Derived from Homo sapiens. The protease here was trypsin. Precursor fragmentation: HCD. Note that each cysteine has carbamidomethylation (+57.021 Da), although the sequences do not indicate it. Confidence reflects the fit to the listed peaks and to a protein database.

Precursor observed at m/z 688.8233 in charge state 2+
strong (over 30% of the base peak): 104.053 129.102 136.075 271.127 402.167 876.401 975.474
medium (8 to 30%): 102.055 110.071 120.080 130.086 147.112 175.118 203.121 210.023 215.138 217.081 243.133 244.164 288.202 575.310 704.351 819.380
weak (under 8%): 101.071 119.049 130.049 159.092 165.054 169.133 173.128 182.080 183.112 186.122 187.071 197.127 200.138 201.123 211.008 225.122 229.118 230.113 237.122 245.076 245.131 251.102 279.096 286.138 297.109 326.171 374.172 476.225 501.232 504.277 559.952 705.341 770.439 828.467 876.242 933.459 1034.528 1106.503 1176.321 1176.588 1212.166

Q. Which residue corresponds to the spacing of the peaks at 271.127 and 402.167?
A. With a residue mass of 131.040, methionine (M) matches the gap of 131.040.

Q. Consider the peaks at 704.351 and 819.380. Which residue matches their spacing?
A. Gap: 115.029 | Match: aspartate (D) | Residue mass: 115.027

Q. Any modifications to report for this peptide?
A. The answer is yes: acetylation on the N-terminus.

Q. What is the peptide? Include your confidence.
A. [Acetyl]-DLMVGDEASELR (confidence 0.99)

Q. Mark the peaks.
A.
175.118: y1
288.202: y2
504.277: y4
575.310: y5
704.351: y6
819.380: y7
876.401: y8
975.474: y9
1106.503: y10
271.127: b2
402.167: b3
501.232: b4
130.049: a1
243.133: a2
374.172: a3
217.081: internal-SE
245.076: internal-DE
245.131: internal-LM
102.055: immonium E
104.053: immonium M

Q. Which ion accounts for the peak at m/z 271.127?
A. For m/z 271.127, the assignment is b2: the first 2 residues (DL), charge 1+.

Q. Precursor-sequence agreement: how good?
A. Theoretical m/z 688.8217; mass error +2.3 ppm.

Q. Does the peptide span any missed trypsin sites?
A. Zero missed sites.

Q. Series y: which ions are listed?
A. y1, y2, y4, y5, y6, y7, y8, y9 and y10.